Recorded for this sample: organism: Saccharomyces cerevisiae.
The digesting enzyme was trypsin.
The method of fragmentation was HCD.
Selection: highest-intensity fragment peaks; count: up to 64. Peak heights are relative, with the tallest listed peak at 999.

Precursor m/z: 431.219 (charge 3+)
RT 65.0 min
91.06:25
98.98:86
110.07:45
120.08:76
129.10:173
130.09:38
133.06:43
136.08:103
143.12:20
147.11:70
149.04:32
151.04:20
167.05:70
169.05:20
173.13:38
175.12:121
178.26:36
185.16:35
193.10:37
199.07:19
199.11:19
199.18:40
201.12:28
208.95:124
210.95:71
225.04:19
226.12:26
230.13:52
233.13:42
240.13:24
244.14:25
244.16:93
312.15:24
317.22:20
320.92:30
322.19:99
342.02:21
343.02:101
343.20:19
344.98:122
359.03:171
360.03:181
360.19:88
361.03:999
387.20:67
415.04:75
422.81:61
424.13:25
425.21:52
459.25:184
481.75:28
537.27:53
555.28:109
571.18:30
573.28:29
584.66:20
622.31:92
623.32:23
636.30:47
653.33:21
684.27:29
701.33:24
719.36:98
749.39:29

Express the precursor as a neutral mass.
With 1.00728 as the proton mass, (m/z − 1.00728) × 3 = 1290.635 Da.

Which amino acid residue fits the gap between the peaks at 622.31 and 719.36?
The gap comes to 97.05. The residue that fits is proline (P), residue mass 97.05.

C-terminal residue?
It is arginine (R).

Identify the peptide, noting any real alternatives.
ESLKDPYHFR, 99%

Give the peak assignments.
| m/z | ion |
|---|---|
| 110.07 | Imm-H |
| 120.08 | Imm-F |
| 136.08 | Imm-Y |
| 175.12 | y1+ |
| 199.07 | b2-H2O+ |
| 230.13 | y3++ |
| 312.15 | b3-H2O+ |
| 322.19 | y2+ |
| 360.19 | y5++ |
| 425.21 | parent-H2O+++ |
| 459.25 | y3+ |
| 481.75 | y7++ |
| 555.28 | b5-H2O+ |
| 573.28 | b5+ |
| 622.31 | y4+ |
| 719.36 | y5+ |

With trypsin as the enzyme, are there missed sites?
The chain stayed uncut after K4, which makes 1.